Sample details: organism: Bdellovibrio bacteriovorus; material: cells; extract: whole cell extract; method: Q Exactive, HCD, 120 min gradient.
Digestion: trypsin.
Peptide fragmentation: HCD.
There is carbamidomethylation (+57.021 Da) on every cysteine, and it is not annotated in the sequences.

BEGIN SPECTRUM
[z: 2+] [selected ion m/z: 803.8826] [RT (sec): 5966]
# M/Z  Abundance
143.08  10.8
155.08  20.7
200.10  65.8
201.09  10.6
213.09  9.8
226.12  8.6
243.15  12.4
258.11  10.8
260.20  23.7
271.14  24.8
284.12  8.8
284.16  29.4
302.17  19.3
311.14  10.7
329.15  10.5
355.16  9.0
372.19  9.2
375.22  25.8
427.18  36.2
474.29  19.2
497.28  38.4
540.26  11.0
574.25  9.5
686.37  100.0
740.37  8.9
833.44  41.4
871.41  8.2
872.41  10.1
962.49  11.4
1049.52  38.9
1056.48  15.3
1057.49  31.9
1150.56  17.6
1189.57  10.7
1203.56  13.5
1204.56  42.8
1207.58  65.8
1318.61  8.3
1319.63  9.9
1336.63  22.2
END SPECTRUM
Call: GAAAEGTSEFPDVDLK (99%)
Mods: none
Elemental formula: C69H107N17O27
Monoisotopic mass: 1605.7522 Da
Backbone bonds with an ion: 11 of 15
Precursor neutral mass: 1605.751 Da
Peaks accounted for:
143.08,internal AA
200.10,b3
201.09,internal AE
213.09,internal PD
243.15,a4
258.11,internal AEG
260.20,y2
271.14,b4
329.15,internal AAEG
375.22,y3
427.18,internal PDVD
474.29,y4
686.37,y6
833.44,y7
962.49,y8
1049.52,y9
1150.56,y10
1189.57,y11-H2O
1207.58,y11
1318.61,y12-H2O
1319.63,y12-H2O isotope
1336.63,y12
Likely co-fragmented peptide: TSLVFGQMNEPPGAR [z=2] - b3 302.17, y5 497.28, y7 740.37, y8 871.41, y10 1056.48, y11 1203.56, b11 1204.56